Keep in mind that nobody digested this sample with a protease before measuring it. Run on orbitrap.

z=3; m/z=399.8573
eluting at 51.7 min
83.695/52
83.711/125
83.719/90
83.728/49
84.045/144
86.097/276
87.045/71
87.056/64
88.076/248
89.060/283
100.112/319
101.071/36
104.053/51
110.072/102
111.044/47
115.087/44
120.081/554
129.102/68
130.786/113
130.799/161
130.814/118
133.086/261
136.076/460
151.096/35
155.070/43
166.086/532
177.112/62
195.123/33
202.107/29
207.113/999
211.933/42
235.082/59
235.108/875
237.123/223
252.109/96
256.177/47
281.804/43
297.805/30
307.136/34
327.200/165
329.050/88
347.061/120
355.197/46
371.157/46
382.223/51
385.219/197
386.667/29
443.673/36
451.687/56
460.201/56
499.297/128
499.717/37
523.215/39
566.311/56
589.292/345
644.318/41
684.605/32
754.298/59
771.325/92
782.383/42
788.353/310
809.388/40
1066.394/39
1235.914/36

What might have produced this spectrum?
NHHNERMLF
Reliability: confident, 99%

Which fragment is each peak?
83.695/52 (?)
83.711/125 (?)
83.719/90 (?)
83.728/49 (?)
84.045/144 (imm E-H2O)
86.097/276 (imm L/I)
87.045/71 (?)
87.056/64 (a(1))
88.076/248 (?)
89.060/283 (?)
100.112/319 (?)
101.071/36 (?)
104.053/51 (imm M)
110.072/102 (imm H)
111.044/47 (?)
115.087/44 (?)
120.081/554 (imm F)
129.102/68 (?)
130.786/113 (?)
130.799/161 (?)
130.814/118 (?)
133.086/261 (?)
136.076/460 (?)
151.096/35 (?)
155.070/43 (?)
166.086/532 (y(1))
177.112/62 (?)
195.123/33 (?)
202.107/29 (?)
207.113/999 (?)
211.933/42 (?)
235.082/59 (b(2)-NH3)
235.108/875 (?)
237.123/223 (?)
252.109/96 (b(2))
256.177/47 (?)
281.804/43 (?)
297.805/30 (?)
307.136/34 (?)
327.200/165 (?)
329.050/88 (?)
347.061/120 (?)
355.197/46 (?)
371.157/46 (b(3)-H2O)
382.223/51 (?)
385.219/197 (?)
386.667/29 (?)
443.673/36 (?)
451.687/56 (b(7)-NH3²⁺)
460.201/56 (b(7)²⁺)
499.297/128 (?)
499.717/37 (?)
523.215/39 (?)
566.311/56 (y(4))
589.292/345 (?)
644.318/41 (?)
684.605/32 (?)
754.298/59 (?)
771.325/92 (b(6)-NH3)
782.383/42 (?)
788.353/310 (b(6))
809.388/40 (?)
1066.394/39 (?)
1235.914/36 (?)

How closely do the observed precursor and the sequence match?
theoretical_mz=399.8576; error=-0.7 ppm.

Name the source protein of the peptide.
Poly [ADP-ribose] polymerase tankyrase-1 (TNKS, O95271), residues 1175 to 1183.

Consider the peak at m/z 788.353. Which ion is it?
The m/z 788.353 peak is b(6), meaning the first 6 residues (NHHNER), charge 1+.